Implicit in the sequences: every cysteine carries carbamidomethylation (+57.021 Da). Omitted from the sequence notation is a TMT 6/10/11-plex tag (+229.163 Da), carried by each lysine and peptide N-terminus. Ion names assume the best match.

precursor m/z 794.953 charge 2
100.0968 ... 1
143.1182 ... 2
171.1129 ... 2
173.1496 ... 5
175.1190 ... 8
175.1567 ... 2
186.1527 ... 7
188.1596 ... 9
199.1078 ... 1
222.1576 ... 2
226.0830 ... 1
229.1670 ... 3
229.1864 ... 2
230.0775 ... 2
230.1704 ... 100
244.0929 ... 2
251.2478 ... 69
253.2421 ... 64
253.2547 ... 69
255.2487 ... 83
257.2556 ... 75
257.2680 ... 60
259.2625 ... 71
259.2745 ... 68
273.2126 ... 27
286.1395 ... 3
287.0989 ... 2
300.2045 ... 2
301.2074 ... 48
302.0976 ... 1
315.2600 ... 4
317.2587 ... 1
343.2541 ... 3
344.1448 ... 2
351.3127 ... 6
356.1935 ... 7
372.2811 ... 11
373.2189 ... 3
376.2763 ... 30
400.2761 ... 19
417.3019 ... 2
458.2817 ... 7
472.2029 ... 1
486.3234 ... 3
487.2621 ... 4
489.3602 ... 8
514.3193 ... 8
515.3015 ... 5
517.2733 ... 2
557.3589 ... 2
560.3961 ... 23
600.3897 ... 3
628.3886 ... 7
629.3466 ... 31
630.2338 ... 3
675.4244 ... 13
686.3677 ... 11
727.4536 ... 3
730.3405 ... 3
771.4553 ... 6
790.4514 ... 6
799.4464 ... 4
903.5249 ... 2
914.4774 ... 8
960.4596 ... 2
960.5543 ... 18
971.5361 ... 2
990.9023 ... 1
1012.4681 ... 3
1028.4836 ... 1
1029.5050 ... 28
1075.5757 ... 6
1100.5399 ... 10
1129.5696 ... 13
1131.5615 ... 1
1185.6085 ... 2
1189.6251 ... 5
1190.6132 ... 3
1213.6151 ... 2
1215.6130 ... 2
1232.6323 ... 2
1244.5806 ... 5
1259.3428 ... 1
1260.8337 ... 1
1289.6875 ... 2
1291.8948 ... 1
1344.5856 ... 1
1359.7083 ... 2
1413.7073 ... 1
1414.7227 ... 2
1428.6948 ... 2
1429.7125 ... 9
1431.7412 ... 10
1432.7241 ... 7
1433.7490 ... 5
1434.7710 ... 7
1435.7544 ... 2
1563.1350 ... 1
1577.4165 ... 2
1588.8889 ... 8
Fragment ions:
376.2763  y1 +K
489.3602  y2 +L
560.3961  y3 +A
675.4244  y4 +D
790.4514  y5 +D
960.5543  y7 +GL
1075.5757  y8 +D
1189.6251  y9 +N
301.2074  b1 +A
400.2761  b2 +V
514.3193  b3 +N
629.3466  b4 +D
686.3677  b5 +G
799.4464  b6 +L
914.4774  b7 +D
1029.5050  b8 +D
1100.5399  b9 +A
1213.6151  b10 +L
273.2126  a1
372.2811  a2
486.3234  a3
771.4553  a6
1588.8889  parent
286.1395  int DGL
287.0989  int NDG
302.0976  int DDA
344.1448  int LDD
230.1704  whole tag
Peptide candidates:
1. AVNDGLDDALK, high
Matched intensity: 36%
Cleavages seen: 10 of 10
From protein: Tetraspanin (MGAL_10B025636, A0A8B6CPR0)
Residues: 113-123
Neutral mass: 1587.891 Da
Residues the ladder does not order: none

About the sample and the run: Sample organism: Mytilus galloprovincialis. Experimental condition: material: oocytes; multiplexed conditions: seawater control, DMSO 1.5 M, ethylene glycol 1.5 M, each cryoprotectant with flash freezing or monitored slow freezing; fraction: 2. Digest: trypsin. The mass spectrometer used for acquisition was LTQ Orbitrap Elite.